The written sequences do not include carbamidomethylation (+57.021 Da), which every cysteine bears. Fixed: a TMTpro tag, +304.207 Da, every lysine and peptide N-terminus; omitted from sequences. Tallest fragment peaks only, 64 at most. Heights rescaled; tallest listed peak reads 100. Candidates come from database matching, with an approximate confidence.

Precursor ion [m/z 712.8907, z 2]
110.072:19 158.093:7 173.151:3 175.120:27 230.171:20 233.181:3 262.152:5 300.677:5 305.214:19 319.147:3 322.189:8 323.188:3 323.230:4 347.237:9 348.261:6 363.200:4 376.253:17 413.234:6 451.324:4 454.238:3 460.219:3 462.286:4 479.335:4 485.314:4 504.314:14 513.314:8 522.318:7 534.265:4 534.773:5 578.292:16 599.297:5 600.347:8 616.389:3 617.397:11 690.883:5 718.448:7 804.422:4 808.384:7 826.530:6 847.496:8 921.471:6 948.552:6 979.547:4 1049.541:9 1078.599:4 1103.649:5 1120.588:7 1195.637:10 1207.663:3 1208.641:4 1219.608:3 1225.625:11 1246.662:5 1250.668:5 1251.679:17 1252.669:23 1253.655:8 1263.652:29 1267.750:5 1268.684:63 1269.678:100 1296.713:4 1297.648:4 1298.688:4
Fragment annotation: {"y1 +R": 175.12, "y2 +S": 262.15, "y3 +T": 363.20, "y5 +TN": 578.29, "y7 +TE": 808.38, "y8 +I": 921.47, "y9 +Q": 1049.54, "b1 +A": 376.25, "b2 +Q": 504.31, "b3 +I": 617.40, "b4 +T": 718.45, "b5 +E": 847.50, "b9": 1250.67, "y1-NH3": 158.09, "y4-NH3": 460.22, "a1": 348.26, "cleaved tag": 305.21}
Rank 1: AQITETNTSR [99%]
Chemical formula: C52[13C]7H102N16[15N]2O22
Calculated monoisotopic mass: 1423.7592 Da
Mass error: +5.4 ppm
Cleavages seen: 8 of 9
Protein's organism: Mus musculus
Order not fixed by the main ion series: T6-N7

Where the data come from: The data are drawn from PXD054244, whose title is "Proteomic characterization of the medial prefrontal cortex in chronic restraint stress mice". The origin of the sample is Mus musculus. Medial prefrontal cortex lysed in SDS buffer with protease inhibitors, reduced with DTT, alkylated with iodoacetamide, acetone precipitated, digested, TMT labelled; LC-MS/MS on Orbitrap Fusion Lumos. Recorded for this sample: material: medial prefrontal cortex. Proteolytic enzyme: trypsin. MS used: Orbitrap Fusion Lumos.